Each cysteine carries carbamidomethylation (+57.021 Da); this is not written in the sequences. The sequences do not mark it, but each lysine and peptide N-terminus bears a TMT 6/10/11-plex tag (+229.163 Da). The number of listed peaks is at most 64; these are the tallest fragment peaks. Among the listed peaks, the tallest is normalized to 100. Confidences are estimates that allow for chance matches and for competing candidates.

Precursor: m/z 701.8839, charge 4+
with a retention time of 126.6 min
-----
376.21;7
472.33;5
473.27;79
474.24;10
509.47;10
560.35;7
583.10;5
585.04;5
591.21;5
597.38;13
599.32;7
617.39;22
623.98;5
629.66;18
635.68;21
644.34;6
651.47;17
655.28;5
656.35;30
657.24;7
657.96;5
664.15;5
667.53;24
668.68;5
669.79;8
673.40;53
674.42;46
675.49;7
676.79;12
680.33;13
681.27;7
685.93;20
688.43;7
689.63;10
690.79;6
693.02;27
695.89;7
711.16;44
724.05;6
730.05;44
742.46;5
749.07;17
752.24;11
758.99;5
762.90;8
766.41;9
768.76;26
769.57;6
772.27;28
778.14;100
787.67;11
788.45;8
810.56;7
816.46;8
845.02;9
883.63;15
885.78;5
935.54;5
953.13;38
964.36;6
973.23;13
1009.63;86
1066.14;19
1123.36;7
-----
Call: ESLQEAGKSDANTDLIGGSPK - confident
Calculated monoisotopic mass: 2803.5172 Da
Share of listed intensity explained: 34%
Bond coverage: 9 of 20
Species: Rattus norvegicus
Assignments: y1 (376.21), y2 (473.27), y2 iso1 (474.24), y3 (560.35), y4-H2O (599.32), y4 (617.39), y11 2+ or b8 2+ (651.47), y5-H2O (656.35), y5-H2O iso1 (657.24), y13 2+ or b10 2+ (752.24), b5 (816.46), b12 2+ (845.02), y7-NH3 (883.63), b14 2+ (953.13), b15 2+ (1009.63), b16 2+ (1066.14)

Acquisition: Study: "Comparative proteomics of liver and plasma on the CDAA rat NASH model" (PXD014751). organism=Rattus norvegicus. Digestion enzyme: trypsin. Run on Orbitrap Fusion Lumos, fragmented with CID. The fragment scans are low resolution (about ±0.5 m/z).